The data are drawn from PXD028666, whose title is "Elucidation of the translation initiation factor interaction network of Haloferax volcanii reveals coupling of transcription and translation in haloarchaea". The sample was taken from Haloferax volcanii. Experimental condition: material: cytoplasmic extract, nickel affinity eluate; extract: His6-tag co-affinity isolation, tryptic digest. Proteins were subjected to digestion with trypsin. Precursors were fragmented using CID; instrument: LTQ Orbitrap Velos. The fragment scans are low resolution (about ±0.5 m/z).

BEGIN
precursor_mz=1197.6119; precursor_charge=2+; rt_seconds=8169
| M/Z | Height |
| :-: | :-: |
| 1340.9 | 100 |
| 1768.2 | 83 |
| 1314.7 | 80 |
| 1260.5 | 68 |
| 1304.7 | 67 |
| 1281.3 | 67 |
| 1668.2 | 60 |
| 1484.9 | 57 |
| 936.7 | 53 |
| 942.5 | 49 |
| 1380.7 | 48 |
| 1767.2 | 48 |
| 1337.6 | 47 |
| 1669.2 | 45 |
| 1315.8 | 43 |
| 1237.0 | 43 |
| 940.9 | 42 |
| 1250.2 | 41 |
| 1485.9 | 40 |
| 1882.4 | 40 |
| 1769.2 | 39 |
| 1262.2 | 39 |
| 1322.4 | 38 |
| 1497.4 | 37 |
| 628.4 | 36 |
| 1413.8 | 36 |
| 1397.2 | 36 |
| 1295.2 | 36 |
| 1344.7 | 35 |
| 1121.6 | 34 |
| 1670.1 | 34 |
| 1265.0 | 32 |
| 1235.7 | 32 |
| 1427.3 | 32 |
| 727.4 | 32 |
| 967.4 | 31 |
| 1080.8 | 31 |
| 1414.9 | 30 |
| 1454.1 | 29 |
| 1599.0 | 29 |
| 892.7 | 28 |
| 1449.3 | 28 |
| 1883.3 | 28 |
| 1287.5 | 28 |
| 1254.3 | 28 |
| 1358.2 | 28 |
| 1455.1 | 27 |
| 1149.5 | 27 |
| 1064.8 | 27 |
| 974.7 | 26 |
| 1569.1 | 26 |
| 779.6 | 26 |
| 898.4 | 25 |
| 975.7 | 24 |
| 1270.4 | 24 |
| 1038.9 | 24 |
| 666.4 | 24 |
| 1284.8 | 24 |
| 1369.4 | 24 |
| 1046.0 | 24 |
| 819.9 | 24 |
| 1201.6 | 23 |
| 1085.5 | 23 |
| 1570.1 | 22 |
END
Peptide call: TLGIGELIIAVNKMDVVDYSED
Estimated confidence: toss-up, 60%
Lower-ranked matches: anything else, toss-up, 40%
Neutral mass: 2393.209 Da
What each peak is: 628.4 y5; 727.4 y6; 1314.7 y11; 1413.8 y12; 1484.9 y13; 1080.8 b11; 1454.1 b14; 1569.1 b15; 1668.2 b16; 1767.2 b17; 666.4 b7-H2O; 779.6 b8-H2O; 892.7 b9-H2O; 1315.8 y11 13C; 1414.9 y12 13C; 1455.1 b14 13C; 1485.9 y13 13C; 1570.1 b15 13C; 1669.2 b16 13C